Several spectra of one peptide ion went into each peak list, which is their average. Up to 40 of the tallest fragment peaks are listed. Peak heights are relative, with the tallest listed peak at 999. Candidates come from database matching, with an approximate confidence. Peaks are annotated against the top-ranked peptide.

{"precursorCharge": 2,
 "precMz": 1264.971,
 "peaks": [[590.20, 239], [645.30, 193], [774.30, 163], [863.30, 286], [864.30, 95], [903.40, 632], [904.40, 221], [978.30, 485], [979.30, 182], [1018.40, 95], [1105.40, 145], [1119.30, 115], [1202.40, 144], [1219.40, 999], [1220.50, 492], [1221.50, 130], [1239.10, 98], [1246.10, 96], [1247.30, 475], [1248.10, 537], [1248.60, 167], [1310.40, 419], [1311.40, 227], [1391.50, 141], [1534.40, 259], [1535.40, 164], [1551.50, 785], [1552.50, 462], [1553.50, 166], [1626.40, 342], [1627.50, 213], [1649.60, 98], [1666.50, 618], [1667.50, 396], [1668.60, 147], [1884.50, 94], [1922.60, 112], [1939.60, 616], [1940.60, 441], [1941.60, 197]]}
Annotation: y5 = 645.30, y6 = 774.30, y7 = 903.40, y8 = 1018.40, y9 = 1105.40, y10 = 1219.40, y12 = 1391.50, y13 = 1551.50, y14 = 1666.50, y17 = 1939.60, b4 = 590.20, b7 = 863.30, b8 = 978.30, b11 = 1310.40, b14 = 1626.40, b16 = 1884.50, y10-NH3 = 1202.40, y13-NH3 = 1534.40, y14-NH3 = 1649.60, y17-NH3 = 1922.60, b7 M+1 = 864.30, y7 M+1 = 904.40, b8 M+1 = 979.30, y10 M+1 = 1220.50, b11 M+1 = 1311.40, y13-NH3 M+1 = 1535.40, y13 M+1 = 1552.50, b14 M+1 = 1627.50, y14 M+1 = 1667.50, y17 M+1 = 1940.60
Likeliest peptide: WKC(cam)DGTDDC(cam)GDNSDEENC(cam)VPR, probability 99%
Modified residues: carbamidomethylation on C3, carbamidomethylation on C9 and carbamidomethylation on C18
Molecular formula: C97H145N31O43S3
Theoretical neutral mass: 2527.9275 Da
Explained intensity: 82%
Stretches of unproven order: W1-D4, G5-D7, G10-D11, N17-R21

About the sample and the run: Origin (species): Rattus norvegicus. Note that fragmentation was by CID. Fragment m/z values are accurate only to about 0.5.